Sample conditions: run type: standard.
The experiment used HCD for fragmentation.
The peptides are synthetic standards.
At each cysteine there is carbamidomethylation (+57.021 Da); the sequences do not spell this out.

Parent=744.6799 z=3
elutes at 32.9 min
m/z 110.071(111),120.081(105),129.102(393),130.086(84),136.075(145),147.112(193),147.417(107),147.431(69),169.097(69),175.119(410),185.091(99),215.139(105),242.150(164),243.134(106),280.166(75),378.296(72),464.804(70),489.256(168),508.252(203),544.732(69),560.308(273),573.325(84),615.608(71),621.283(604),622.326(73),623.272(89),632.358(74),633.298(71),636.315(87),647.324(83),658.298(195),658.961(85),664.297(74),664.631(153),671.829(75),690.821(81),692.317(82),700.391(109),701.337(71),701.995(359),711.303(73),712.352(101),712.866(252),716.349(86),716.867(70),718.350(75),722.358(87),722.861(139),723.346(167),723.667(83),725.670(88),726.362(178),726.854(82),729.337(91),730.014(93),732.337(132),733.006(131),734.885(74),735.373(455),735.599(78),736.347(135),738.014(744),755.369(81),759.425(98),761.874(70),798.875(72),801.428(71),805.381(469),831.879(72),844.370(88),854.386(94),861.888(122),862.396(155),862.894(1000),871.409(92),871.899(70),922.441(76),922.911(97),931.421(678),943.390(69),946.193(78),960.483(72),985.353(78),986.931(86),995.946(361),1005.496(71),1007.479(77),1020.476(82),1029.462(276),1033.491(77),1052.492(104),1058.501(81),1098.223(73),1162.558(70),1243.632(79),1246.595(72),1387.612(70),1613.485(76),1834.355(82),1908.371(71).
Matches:
#1 GALEHDSCQDFIYHLRDR	99%
Molecular formula: C95H142N30O31S | Share of listed intensity explained: 38% | Bonds covered: 10 of 17 | Precursor neutral mass: 2231.018 Da | Order not fixed by the main ion series: C8-D10, F11-H14, L15-D17
Interpreted peaks: y13++ 862.894, y14++ 931.421, y12++ 805.381, y1 175.119, y15++ 995.946, y16+++ 701.995, b17++ 1029.462, y8++ 560.308, b5 508.252, b3 242.150, y15+++ iso1 664.631, immonium Y 136.075, immonium H 110.071, immonium F 120.081, y16++ 1052.492, y14-NH3++ 922.911, y13-NH3++ 854.386, b6 623.272, y17+++ 725.670, y15-H2O++ 986.931, y4++ 280.166, y15+++ 664.297, y11++ 761.874